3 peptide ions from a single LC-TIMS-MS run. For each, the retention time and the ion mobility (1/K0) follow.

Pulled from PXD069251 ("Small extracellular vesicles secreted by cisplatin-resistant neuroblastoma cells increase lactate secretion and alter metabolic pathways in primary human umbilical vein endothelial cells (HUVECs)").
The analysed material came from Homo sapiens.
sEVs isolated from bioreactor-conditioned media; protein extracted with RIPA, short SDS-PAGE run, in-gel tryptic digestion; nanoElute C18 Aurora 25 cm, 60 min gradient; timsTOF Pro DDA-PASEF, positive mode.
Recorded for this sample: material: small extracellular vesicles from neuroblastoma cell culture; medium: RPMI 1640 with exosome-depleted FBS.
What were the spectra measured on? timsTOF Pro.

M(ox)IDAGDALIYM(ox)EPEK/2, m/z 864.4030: 31.3 min, 1/K0 1.076
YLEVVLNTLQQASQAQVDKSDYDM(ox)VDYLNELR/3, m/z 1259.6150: 53.2 min, 1/K0 1.133
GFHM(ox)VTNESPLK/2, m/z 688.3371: 16.9 min, 1/K0 0.972